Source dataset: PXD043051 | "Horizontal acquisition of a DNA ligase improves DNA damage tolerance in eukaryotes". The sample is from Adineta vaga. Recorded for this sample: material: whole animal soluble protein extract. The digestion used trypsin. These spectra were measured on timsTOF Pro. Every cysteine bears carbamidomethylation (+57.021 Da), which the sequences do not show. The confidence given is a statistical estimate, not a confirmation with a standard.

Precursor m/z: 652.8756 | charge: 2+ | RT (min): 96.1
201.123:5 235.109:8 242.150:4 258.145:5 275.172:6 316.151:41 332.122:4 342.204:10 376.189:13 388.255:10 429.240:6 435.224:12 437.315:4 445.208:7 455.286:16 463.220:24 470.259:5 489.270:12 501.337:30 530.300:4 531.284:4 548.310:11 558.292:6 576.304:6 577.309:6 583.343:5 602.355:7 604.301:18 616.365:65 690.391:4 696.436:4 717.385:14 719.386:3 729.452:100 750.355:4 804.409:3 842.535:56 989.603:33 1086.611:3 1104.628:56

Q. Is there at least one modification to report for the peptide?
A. No, there is none to report.

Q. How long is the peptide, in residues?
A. The peptide has 11 residues.

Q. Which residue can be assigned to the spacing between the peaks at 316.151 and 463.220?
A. Observed 147.069, residue mass 147.068, matched to phenylalanine (F).

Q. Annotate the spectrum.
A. b2+ = 201.123 | int(LQ) = 242.150 | y2-NH3+ = 258.145 | y2+ = 275.172 | b3+ = 316.151 | int(LID) = 342.204 | int(LDF) = 376.189 | y3+ = 388.255 | a4+ = 435.224 | b4-H2O+ = 445.208 | int(LIDL) = 455.286 | b4+ = 463.220 | int(DLLQ) = 470.259 | int(LDFL) = 489.270 | y4+ = 501.337 | a5+ = 548.310 | b5-H2O+ = 558.292 | b5+ = 576.304 | y5+ = 616.365 | y6+ = 729.452 | b7+ = 804.409 | y7+ = 842.535 | y8+ = 989.603 | y9-H2O+ = 1086.611 | y9+ = 1104.628

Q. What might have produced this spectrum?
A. SLDFLIDLLQK
Probability: 99%
Competing matches: none

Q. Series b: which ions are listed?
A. b2, b3, b4, b5 and b7.